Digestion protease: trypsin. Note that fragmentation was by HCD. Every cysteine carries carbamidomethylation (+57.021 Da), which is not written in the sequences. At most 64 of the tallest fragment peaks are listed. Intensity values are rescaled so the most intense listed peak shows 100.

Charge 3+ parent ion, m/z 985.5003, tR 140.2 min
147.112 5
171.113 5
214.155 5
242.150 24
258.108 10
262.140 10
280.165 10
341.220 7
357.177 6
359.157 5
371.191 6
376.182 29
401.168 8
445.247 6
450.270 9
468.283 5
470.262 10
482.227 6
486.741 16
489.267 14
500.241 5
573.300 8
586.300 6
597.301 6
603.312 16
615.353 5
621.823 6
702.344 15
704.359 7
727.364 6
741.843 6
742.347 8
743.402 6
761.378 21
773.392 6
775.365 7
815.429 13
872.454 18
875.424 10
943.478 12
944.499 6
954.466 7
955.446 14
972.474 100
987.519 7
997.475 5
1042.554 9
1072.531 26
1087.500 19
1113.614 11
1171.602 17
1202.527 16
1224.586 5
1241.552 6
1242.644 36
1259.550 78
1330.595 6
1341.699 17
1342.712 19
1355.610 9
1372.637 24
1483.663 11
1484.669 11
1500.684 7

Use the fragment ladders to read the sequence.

Precursor neutral mass is 2953.479 Da (m/z 985.5003, charge state 3+).

We read the y series from the C-terminus, starting from water plus a proton (19.018):
y1 147.112: +128.094 = K
y2 262.140: +115.028 = D
y3 376.182: +114.042 = N
y4 489.267: +113.085 = L/I
y5 603.312: +114.045 = N
y6 704.359: +101.047 = T
y7 761.378: +57.019 = G
y8 875.424: +114.046 = N
y9 972.474: +97.050 = P
y10 1087.500: +115.026 = D
y11 1202.527: +115.027 = D
y12 1259.550: +57.023 = G
y13 1372.637: +113.087 = L/I
y14 1500.684: +128.047 = Q
From the last y ion to the intact peptide (MH+): 1453.80 = a gap (residues unknown)

Stepping through the b ions from the N-terminus, beginning from a proton (1.007):
b2 171.113: +170.106 = a gap (could be A + V, or G + L/I, in either order)
b? 468.283: +297.170 = a gap (residues unknown)
b? 615.353: +147.070 = F
b? 743.402: +128.049 = Q
b? 872.454: +129.052 = E
b? 1042.554: +170.100 = a gap (could be A + V, or G + L/I, in either order)
b? 1242.644: +200.090 = a gap (could be A + E, in either order)
b? 1341.699: +99.055 = V

Between the cleavages of b 1341.699 and y 1500.684, by the precursor mass: 113.11 = L/I

Sequence with mass gaps: <170.106><297.170>FQE<170.100><200.090>VLQLGDDPNGTNLNDK. Read L as L or I.

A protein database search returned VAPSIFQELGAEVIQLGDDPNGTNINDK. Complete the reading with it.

VA weighs 170.106, for the gap of 170.106.
PSI weighs 297.169, for the gap of 297.170.
LG weighs 170.106, for the gap of 170.100.
AE weighs 200.080, for the gap of 200.090.
Its calculated mass is 2953.467 Da, and the precursor gives 2953.479.

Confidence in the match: 0.98
Annotation:
y1 147.11
y2 262.14
y3 376.18
y4 489.27
y5 603.31
y6 704.36
y7 761.38
y8 875.42
y9 972.47
y9 2+ 486.74
y10 1087.50
y11 1202.53
y12 1259.55
y13 1372.64
y14 1500.68
b2 171.11
b5 468.28
b6 615.35
b7 743.40
b8 872.45
b10 1042.55
b12 1242.64
b13 1341.70
y3-NH3 359.16
y9-H2O 954.47
y9-NH3 955.45
y12-H2O 1241.55
y13-NH3 1355.61
y14-NH3 1483.66
y14-H2O 2+ 741.84
y14-NH3 2+ 742.35
b5-H2O 450.27
internal IQ-CO 214.16
internal IQ 242.15
internal QE 258.11
internal VIQ 341.22
internal GAEV 357.18
internal QEL 371.19
internal LGDD 401.17
internal PSIF 445.25
internal EVIQ 470.26
internal PSIFQ 573.30
internal PNGTNI 597.30
internal PSIFQE 702.34
b13 M+1 1342.71
y14-NH3 M+1 1484.67